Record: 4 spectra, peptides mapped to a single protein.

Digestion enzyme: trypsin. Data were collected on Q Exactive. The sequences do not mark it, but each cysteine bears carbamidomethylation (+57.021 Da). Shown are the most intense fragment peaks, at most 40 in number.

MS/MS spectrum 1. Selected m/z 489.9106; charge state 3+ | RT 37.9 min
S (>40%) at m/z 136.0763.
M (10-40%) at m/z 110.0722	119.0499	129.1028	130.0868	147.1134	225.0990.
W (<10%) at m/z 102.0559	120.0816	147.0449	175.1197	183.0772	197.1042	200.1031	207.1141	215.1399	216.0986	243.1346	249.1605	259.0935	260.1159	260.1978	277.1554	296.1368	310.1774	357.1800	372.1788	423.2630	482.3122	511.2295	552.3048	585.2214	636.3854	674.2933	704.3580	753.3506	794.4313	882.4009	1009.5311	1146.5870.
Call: YASHSQLEEYIK (almost certain, 99%)
Peak identities:
imm(E): 102.0559
imm(H): 110.0722
y1-H2O: 129.1028
y1-NH3: 130.0868
imm(Y): 136.0763
y1: 147.1134
int. SH-CO: 197.1042
a2: 207.1141
int. LE-CO: 215.1399
int. SQ: 216.0986
int. SH: 225.0990
int. LE: 243.1346
int. YI-CO: 249.1605
int. EE: 259.0935
y2: 260.1978
int. YI: 277.1554
int. ASH: 296.1368
int. LEE: 372.1788
y3: 423.2630
y4: 552.3048
b6: 674.2933
y6: 794.4313
y8: 1009.5311
y9: 1146.5870

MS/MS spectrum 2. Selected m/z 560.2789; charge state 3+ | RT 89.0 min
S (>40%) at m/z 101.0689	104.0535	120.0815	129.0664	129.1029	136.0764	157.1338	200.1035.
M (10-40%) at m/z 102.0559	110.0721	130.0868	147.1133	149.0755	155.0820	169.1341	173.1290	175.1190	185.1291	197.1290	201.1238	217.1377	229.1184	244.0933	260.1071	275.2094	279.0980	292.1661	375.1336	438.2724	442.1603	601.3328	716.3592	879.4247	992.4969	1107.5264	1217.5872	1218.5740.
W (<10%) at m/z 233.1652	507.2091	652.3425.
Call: GAALMQDLYDYYKK (almost certain, 99%)
Peak identities:
imm(M): 104.0535
b2: 129.0664
y1-H2O: 129.1029
y1-NH3: 130.0868
imm(Y): 136.0764
y1: 147.1133
int. AL-CO: 157.1338
int. AL: 185.1291
b3: 200.1035
int. DL-CO: 201.1238
int. DL: 229.1184
int. QD: 244.0933
int. MQ: 260.1071
y2: 275.2094
int. YD: 279.0980
int. YK: 292.1661
int. MQD: 375.1336
y3: 438.2724
int. YDY: 442.1603
int. DLYD: 507.2091
y4: 601.3328
y5: 716.3592
y6: 879.4247
y7: 992.4969
y8: 1107.5264
y9-H2O: 1217.5872
y9-NH3: 1218.5740

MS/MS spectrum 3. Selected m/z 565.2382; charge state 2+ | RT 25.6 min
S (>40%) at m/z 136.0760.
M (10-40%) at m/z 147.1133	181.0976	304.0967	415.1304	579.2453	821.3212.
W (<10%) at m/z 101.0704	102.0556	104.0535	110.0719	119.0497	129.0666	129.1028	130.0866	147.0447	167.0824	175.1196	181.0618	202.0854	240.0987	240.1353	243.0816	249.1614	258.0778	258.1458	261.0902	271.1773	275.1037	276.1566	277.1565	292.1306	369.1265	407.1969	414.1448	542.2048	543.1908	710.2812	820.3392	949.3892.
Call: YQQMGDMEK (almost certain, 99%)
Peak identities:
imm(Q): 101.0704
imm(E): 102.0556
imm(M): 104.0535
y1-H2O: 129.1028
y1-NH3: 130.0866
imm(Y): 136.0760
y1: 147.1133
int. ME-H2O: 243.0816
y2-H2O: 258.1458
int. ME: 261.0902
b2-NH3: 275.1037
y2: 276.1566
b2: 292.1306
int. MGD: 304.0967
y3: 407.1969
y5: 579.2453
y6: 710.2812
y7-H2O: 820.3392
y7-NH3: 821.3212

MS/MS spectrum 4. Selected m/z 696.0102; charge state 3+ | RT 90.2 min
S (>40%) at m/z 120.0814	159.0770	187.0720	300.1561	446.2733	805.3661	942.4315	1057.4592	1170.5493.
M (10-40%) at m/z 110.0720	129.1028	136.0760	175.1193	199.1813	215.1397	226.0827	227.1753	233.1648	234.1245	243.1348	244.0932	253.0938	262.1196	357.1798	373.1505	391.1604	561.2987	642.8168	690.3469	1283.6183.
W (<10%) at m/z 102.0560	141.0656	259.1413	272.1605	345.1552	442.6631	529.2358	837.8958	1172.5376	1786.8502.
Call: DALLENFILDHDEDAVTR (almost certain, 99%)
Peak identities:
imm(E): 102.0560
imm(H): 110.0720
imm(F): 120.0814
a2: 159.0770
y1: 175.1193
b2: 187.0720
int. LL-CO: 199.1813
int. LE-CO: 215.1397
int. EN-H2O: 226.0827
int. LL: 227.1753
int. NF-CO: 234.1245
int. LE: 243.1348
int. EN: 244.0932
int. DH: 253.0938
y2-NH3: 259.1413
int. NF: 262.1196
a3: 272.1605
b3: 300.1561
int. LEN: 357.1798
int. ENF-H2O: 373.1505
int. ENF: 391.1604
y4: 446.2733
y9++: 529.2358
y5: 561.2987
y6: 690.3469
y7: 805.3661
y8: 942.4315
y9: 1057.4592
y10: 1170.5493
y11: 1283.6183
y15: 1786.8502

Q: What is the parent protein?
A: Transcription elongation factor GreA (greA, A0AA87NKW6, Treponema medium).

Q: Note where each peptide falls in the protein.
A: YQQMGDMEK (159-167), GAALMQDLYDYYKK (222-235), YASHSQLEEYIK (271-282), DALLENFILDHDEDAVTR (675-692).

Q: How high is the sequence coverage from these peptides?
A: Of the 892 residues in the protein, the peptides cover 53, or 6%.